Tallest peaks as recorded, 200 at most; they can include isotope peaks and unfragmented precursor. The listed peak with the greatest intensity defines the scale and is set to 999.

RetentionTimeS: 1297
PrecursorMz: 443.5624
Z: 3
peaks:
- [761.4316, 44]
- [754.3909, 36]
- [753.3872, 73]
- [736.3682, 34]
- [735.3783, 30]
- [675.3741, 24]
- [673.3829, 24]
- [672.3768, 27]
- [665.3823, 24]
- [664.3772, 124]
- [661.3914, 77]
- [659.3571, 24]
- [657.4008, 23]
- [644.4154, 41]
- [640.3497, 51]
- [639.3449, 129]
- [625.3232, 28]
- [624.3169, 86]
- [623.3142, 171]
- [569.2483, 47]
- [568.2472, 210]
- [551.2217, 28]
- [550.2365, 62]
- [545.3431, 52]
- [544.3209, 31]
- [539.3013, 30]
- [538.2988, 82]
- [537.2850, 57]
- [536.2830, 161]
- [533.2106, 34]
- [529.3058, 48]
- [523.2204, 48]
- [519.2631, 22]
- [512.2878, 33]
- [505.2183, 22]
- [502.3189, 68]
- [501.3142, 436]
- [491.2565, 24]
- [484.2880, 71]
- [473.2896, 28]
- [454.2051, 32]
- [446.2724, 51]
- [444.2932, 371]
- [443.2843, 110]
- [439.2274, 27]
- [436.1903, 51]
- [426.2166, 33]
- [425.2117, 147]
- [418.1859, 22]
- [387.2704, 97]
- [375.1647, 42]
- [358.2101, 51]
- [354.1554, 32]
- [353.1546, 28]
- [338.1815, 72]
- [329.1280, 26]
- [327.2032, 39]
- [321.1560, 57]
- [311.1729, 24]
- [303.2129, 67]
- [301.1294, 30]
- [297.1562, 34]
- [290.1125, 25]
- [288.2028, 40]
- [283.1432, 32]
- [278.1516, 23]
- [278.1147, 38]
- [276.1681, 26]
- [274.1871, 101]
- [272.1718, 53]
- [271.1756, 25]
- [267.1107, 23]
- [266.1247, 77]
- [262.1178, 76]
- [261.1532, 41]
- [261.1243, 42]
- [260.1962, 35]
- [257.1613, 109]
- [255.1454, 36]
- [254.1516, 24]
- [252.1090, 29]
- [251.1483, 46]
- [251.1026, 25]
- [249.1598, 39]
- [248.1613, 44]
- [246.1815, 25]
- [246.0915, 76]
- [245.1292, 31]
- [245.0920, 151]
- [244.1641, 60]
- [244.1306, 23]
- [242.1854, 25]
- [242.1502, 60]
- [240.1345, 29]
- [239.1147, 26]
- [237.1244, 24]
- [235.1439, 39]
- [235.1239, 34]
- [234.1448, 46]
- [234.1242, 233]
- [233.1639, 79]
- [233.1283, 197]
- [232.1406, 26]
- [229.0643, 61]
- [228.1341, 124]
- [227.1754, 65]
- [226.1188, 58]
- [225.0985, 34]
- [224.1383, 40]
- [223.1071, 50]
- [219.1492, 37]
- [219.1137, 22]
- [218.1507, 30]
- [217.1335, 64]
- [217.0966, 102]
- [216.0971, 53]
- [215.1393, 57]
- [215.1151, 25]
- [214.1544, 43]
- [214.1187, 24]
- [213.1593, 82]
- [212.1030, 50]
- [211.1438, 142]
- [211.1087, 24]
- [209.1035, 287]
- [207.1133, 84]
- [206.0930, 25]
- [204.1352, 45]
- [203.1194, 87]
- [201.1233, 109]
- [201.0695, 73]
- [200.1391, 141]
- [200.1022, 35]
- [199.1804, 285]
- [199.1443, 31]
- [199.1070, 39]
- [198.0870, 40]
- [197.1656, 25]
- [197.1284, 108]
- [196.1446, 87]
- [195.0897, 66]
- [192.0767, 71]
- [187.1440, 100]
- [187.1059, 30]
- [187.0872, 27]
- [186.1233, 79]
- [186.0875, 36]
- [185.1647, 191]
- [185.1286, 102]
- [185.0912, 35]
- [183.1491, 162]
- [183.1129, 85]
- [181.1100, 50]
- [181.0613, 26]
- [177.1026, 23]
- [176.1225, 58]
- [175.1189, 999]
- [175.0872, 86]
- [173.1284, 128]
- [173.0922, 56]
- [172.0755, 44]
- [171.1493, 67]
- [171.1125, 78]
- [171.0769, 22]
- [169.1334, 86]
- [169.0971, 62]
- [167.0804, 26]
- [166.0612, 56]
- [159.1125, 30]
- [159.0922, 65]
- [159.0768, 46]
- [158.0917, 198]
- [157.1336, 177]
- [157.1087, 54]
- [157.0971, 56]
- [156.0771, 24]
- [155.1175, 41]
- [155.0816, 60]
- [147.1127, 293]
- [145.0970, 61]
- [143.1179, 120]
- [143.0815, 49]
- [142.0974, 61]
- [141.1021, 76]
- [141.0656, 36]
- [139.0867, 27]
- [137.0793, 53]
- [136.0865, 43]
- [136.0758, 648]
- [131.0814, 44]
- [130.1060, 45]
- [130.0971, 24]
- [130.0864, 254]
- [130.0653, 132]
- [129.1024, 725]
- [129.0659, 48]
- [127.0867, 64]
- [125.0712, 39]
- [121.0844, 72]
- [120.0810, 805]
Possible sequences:
1. AHGSTNPYNIVR, probability 99%
Monoisotopic mass: 1327.6633 Da
Precursor error: +1.6 ppm
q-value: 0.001
Peak identities: 175.1189 is y1; 274.1871 is y2; 387.2704 is y3; 501.3142 is y4; 664.3772 is y5; 761.4316 is y6; 209.1035 is b2; 266.1247 is b3; 353.1546 is b4; 454.2051 is b5; 568.2472 is b6; 157.1087 is y1-H2O; 158.0917 is y1-NH3; 257.1613 is y2-NH3; 484.2880 is y4-NH3; 436.1903 is b5-H2O; 550.2365 is b6-H2O; 551.2217 is b6-NH3; 181.1100 is a2; 327.2032 is internal NIV; 375.1647 is internal NPY; 136.0758 is immonium Y; 137.0793 is immonium Y iso1; 176.1225 is y1 iso1; 502.3189 is y4 iso1; 569.2483 is b6 iso1; 665.3823 is y5 iso1

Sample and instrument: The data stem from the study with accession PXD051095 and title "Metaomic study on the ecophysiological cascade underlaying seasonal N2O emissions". Sample conditions: organism: wastewater treatment plant microbial community; extract: total protein, tryptic peptides. Peptides were produced with trypsin as the protease. Acquired on Q Exactive Plus with HCD.